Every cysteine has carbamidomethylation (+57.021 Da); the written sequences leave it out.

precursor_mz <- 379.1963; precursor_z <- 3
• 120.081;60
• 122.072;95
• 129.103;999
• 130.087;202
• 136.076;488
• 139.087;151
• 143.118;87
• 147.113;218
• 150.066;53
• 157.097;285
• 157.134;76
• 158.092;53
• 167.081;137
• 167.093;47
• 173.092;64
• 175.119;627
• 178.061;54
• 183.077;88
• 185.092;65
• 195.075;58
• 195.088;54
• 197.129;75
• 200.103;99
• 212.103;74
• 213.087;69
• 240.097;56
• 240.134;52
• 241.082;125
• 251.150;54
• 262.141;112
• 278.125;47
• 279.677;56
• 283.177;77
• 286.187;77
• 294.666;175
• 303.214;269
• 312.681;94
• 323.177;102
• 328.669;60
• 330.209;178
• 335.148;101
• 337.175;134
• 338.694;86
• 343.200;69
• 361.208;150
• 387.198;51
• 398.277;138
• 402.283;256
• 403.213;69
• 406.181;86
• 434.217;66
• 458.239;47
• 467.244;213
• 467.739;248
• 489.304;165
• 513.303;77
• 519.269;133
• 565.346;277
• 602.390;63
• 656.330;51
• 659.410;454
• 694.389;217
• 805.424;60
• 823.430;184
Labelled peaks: [(175.119, "y1 +R"), (335.148, "y2 +C"), (519.269, "y4 +LA"), (656.330, "y5 +H"), (328.669, "y5++"), (195.088, "b2 +GH"), (158.092, "y1-NH3"), (823.430, "y7-NH3"), (278.125, "b3-H2O"), (167.093, "a2")]
Potential peptides:
1. GHTALHLACR 90%
Monoisotopic mass: 1134.5716 Da
Precursor error: -4.0 ppm
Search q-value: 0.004
Organism: Homo sapiens

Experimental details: The sample analysed here came from Homo sapiens. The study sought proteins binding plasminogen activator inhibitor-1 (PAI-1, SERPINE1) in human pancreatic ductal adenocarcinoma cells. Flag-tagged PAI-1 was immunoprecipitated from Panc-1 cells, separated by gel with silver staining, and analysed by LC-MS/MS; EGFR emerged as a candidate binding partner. Recorded for this sample: strain: Panc-1; material: pancreatic ductal adenocarcinoma cells; treatment: pull-down with bait Flag-PAI-1; extract: anti-Flag immunoprecipitate. Digestion of the proteins employed trypsin. MS/MS on Q Exactive Plus, fragmentation by HCD.